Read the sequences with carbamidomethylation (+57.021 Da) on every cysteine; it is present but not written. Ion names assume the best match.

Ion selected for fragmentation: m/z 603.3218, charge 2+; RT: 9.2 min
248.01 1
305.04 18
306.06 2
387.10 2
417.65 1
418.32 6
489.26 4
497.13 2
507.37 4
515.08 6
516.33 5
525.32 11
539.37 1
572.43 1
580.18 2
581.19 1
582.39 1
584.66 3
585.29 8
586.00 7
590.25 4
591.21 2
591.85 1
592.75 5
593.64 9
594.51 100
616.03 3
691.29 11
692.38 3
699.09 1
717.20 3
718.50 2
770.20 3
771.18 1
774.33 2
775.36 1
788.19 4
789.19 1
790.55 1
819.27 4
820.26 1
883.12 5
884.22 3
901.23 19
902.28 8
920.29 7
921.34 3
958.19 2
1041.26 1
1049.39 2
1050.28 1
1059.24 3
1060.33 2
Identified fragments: 248.01 y2 | 305.04 y3 | 489.26 y5 | 590.25 y6 | 691.29 y7 | 819.27 y8 | 920.29 y9 | 1049.39 y10 | 525.32 y10++ | 515.08 b5 | 616.03 b6 | 717.20 b7 | 788.19 b8 | 901.23 b9 | 1059.24 b11 | 770.20 b8-H2O | 594.51 prec-H2O++ | 591.21 y6 13C | 692.38 y7 13C | 789.19 b8 13C | 820.26 y8 13C | 921.34 y9 13C | 1050.28 y10 13C | 1060.33 b11 13C
Possible identities:
1. GVETQTTAIGTK, 99%
Modified residues: none
Elemental formula: C50H88N14O20
Error: -0.7 ppm
Intensity explained: 71%
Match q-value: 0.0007
Protein match: ATP synthase gamma chain (atpG, B2UGV0)
Residues whose order the peaks leave open: G1-V2

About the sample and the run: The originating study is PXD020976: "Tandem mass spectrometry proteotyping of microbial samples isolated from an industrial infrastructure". Microbial isolates from water of two industrial radionuclide storage pools were cultured and identified by tandem mass spectrometry proteotyping (phylopeptidomics). Each isolate proteome was analysed to determine its taxonomy, with no experimental comparison between conditions. Proteins were cut into peptides with trypsin. The instrument was LTQ Orbitrap. The fragment scans are low resolution (about ±0.5 m/z).